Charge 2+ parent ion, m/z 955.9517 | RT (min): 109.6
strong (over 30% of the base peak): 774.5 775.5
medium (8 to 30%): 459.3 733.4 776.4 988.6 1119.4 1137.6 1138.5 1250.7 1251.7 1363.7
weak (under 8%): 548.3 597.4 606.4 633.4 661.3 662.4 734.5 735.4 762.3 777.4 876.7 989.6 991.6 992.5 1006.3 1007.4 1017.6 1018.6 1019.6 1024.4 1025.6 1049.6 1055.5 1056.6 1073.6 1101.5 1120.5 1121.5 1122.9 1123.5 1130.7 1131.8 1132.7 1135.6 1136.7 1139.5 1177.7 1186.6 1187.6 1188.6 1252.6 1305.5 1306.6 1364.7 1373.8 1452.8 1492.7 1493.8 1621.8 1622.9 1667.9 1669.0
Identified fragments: {"774.5": "y7", "775.5": "y7 M+1", "1137.6": "b10", "1250.7": "y11", "1119.4": "b10-H2O", "1251.7": "y11 M+1", "988.6": "y9", "776.4": "b7", "459.3": "y4", "1363.7": "y12", "1138.5": "b10 M+1", "1135.6": "y10", "1120.5": "b10-H2O M+1", "606.4": "y5", "989.6": "y9 M+1", "1024.4": "b9", "1492.7": "y13", "661.3": "b6", "1364.7": "y12 M+1", "548.3": "b5", "1305.5": "b12", "1025.6": "b9 M+1", "1621.8": "y14", "1306.6": "b12 M+1", "777.4": "b7 M+1", "633.4": "a6", "662.4": "b6 M+1", "1493.8": "y13 M+1", "1622.9": "y14 M+1"}
Peptide matches:
* M(+15.99)AAEEIDM(+15.99)TLPAFSQPK: firm
Theoretical neutral mass: 1909.8802 Da | Precursor mass error: +4.5 ppm | Share of listed intensity explained: 71% | Cleavages seen: 10 of 16 | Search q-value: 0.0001 | Species: Bdellovibrio bacteriovorus | Measured neutral mass: 1909.889 Da

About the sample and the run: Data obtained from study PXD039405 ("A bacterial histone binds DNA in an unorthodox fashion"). The sample: organism: Bdellovibrio bacteriovorus; material: cells; extract: sucrose gradient top fraction (soluble cytosolic proteins); method: LTQ Orbitrap Velos, CID, 120 min stepped gradient. Proteins were digested with trypsin. Fragmentation | CID. Low-resolution MS/MS; allow 0.5 m/z on fragment masses.